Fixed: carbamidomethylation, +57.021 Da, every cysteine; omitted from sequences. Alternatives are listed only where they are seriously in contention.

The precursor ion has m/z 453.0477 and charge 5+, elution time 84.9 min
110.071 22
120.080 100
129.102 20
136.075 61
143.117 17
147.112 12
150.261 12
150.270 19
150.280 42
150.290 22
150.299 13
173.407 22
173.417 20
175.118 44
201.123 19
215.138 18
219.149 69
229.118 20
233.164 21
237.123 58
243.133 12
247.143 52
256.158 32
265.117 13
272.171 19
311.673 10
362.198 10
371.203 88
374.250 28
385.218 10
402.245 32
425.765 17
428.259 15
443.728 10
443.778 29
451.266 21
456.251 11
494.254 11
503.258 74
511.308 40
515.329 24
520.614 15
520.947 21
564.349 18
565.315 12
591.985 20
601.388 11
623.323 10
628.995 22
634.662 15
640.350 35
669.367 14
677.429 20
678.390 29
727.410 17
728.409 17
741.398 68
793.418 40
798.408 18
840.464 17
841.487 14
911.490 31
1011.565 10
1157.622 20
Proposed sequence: VFLENVIRDAVTYTEHAKR (99%)
Calculated monoisotopic mass: 2260.1964 Da
Matched intensity: 57%
Bonds covered: 10 of 18
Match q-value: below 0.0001
Taxon: Homo sapiens
Labelled peaks: immonium H at 110.071 | immonium F at 120.080 | immonium Y at 136.075 | y1 at 175.118 | int VT at 201.123 | int LE-CO at 215.138 | a2 at 219.149 | int TY-CO at 237.123 | int LE at 243.133 | b2 at 247.143 | y4^2 at 256.158 | int TY at 265.117 | y5-H2O^2 at 311.673 | y6-H2O^2 at 362.198 | y6^2 at 371.203 | y3 at 374.250 | int IRD at 385.218 | y7-H2O^2 at 443.728 | y8-H2O^2 at 494.254 | y8^2 at 503.258 | y4 at 511.308 | y13^3 at 520.614 | y13^3+i at 520.947 | y5-NH3 at 623.323 | y16^3 at 634.662 | y5 at 640.350 | y6 at 741.398 | b10 at 1157.622
Further peaks fit a co-eluting peptide: IRGETLGIIGLGR, charge 3, m/z 452.28; its peaks: y4 at 402.245 | b4 at 456.251 | y5 at 515.329 | b7 at 727.410

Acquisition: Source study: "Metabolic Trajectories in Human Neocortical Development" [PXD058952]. Sample source (organism): Homo sapiens. Proteins were digested with trypsin. The spectra come from Orbitrap Fusion, and fragmentation was by HCD.